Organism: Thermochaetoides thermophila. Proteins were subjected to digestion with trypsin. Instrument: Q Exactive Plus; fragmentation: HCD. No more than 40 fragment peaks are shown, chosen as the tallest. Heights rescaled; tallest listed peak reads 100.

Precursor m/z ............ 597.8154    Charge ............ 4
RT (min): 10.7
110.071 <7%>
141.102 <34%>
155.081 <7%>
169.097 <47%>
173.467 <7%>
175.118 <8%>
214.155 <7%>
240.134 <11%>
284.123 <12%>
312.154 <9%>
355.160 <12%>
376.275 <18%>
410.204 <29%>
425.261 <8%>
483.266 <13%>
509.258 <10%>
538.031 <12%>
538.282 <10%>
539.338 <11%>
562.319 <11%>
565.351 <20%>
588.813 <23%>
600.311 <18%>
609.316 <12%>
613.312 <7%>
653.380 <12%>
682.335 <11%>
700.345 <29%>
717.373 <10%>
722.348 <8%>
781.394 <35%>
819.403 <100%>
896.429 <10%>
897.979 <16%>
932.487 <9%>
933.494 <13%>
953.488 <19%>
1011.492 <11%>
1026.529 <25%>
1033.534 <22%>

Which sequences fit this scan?
APAPGEAPRPPNTVTIPC[Carbamidomethyl]HHIR (99%)

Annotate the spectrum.
mz,ion
110.071,imm(H)
141.102,a2
155.081,PG internal
169.097,b2
175.118,y1
240.134,b3
284.123,PGE internal
355.160,APGE internal
410.204,y6^2+
425.261,y3
538.031,y19^4+
538.282,y19^4+ iso1
562.319,y4
722.348,y5
819.403,y6
897.979,y15^2+
932.487,y7
933.494,y16^2+
1026.529,y18^2+
1033.534,y8